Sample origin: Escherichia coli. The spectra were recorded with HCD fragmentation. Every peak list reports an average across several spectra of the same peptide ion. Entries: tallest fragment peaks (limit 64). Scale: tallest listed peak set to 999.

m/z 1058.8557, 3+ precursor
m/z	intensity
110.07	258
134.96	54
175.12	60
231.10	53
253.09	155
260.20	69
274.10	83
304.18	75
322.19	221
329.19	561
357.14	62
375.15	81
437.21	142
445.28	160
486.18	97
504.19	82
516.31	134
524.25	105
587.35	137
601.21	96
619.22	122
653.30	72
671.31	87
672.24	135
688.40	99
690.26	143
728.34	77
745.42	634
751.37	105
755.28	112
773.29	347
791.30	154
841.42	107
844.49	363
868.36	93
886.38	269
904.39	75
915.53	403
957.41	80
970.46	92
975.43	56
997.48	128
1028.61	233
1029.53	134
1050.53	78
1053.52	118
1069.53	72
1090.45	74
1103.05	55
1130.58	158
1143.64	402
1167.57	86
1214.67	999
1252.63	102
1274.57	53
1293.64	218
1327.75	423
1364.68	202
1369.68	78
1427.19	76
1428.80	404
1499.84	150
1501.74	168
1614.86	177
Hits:
1. ALHDSFGIEVGTMTTIHAYTGTQSLVDGPR | 99%
Modified residues: none; Chemical formula: C138H216N38O46S; Calculated mass: 3173.5452 Da; Share of listed intensity explained: 33%; Cleavages seen: 16 of 29; Stretches of unproven order: A1-L2, G11-I16, G21-D27, G28-P29
Peak assignments:
110.07  imm H
175.12  y1
304.18  b3-H2O
322.19  b3
329.19  y3
437.21  b4
524.25  b5
653.30  b6-H2O
671.31  b6
728.34  b7
751.37  y14++
841.42  b8
970.46  b9
997.48  y28+++
1029.53  y10
1053.52  y20++
1069.53  b10
1103.05  y21++
1130.58  y11
1167.57  y22++
1252.63  y24++
1293.64  y12
1364.68  y13
1369.68  y26++
1427.19  y27++
1501.74  y14